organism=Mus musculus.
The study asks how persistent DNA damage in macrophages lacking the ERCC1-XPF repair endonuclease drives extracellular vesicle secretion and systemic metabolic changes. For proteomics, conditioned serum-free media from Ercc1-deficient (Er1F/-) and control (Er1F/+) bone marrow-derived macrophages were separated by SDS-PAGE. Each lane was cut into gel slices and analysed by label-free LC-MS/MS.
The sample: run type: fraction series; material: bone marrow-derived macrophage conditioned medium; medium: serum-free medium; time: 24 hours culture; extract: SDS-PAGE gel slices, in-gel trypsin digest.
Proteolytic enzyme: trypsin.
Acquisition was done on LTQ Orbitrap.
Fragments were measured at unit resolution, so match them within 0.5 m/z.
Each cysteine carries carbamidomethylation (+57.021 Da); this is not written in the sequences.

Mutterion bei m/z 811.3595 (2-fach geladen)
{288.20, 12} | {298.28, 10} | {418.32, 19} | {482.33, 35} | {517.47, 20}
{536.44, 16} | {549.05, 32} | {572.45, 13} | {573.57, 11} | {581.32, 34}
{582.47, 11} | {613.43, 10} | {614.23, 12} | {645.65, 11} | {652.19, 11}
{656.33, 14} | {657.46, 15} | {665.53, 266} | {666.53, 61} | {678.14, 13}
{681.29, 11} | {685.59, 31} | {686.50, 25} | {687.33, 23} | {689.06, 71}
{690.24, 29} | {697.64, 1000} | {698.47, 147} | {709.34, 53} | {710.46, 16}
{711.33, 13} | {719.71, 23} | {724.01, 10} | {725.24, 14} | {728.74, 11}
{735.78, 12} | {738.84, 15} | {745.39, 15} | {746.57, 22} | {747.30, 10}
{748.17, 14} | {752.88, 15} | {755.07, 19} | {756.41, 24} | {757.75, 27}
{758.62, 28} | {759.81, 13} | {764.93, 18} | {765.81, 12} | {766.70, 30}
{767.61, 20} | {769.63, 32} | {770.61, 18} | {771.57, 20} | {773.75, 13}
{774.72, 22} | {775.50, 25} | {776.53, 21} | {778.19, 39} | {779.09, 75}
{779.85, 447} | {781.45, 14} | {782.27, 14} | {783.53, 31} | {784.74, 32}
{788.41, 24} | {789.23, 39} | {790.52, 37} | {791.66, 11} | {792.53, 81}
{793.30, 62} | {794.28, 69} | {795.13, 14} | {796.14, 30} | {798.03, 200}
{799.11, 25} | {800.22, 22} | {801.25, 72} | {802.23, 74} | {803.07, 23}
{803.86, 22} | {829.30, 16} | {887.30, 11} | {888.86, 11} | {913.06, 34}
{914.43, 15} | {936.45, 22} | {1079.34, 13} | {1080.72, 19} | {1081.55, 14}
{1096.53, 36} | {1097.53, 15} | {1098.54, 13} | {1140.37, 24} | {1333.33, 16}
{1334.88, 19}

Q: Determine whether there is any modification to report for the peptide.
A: Yes, the peptide bears acetylation on the N-terminus and oxidation on M11.

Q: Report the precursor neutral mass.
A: M = (m/z − 1.00728) × 2 = 1620.704 Da.

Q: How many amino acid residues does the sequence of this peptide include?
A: The peptide has 13 residues.

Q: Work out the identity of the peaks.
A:
m/z 482.33: y3 +M[Oxidation]CR
m/z 581.32: y4 +V
m/z 709.34: y5 +K
m/z 936.45: y7 +NI
m/z 1096.53: y8 +C
m/z 697.64: y11²⁺ +PAE
m/z 582.47: y4 M+1
m/z 710.46: y5 M+1
m/z 1097.53: y8 M+1

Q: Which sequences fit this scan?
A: [Acetyl]-ADPAECNIKVM[Oxidation]CR [confident, 99%]